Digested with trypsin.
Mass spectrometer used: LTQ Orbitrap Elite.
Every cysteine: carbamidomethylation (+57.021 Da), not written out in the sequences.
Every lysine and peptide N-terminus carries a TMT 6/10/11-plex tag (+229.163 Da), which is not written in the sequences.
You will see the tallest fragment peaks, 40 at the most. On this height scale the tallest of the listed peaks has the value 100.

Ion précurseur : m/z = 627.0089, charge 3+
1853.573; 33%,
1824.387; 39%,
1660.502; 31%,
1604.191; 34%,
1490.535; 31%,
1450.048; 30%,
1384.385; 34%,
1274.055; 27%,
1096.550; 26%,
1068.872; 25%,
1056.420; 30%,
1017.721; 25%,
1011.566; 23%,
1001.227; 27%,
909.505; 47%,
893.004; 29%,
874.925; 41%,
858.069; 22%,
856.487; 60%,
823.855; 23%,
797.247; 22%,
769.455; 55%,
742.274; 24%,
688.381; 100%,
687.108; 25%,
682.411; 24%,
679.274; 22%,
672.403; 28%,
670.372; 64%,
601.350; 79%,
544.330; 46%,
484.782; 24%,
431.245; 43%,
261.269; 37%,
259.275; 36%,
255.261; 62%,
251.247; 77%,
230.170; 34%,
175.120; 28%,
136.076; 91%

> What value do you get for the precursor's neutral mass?
That works out to 1878.005 Da: (m/z − 1.00728) × 3.

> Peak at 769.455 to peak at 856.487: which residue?
Measured gap 87.032 versus residue mass 87.032: a match to serine (S).

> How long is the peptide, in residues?
Peptide length = 17 residues.

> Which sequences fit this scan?
#1 GGSIGSYTASPGVEVIR [near certain, 99%]

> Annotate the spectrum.
ion	m/z
b6	688.381
imm. Y	136.076
b5	601.350
b6-H2O	670.372
y8	856.487
y7	769.455
y9-H2O	909.505
b4	544.330
b3	431.245
cleaved tag	230.170
y6	672.403
y1	175.120

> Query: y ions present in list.
y1, y6, y7 and y8.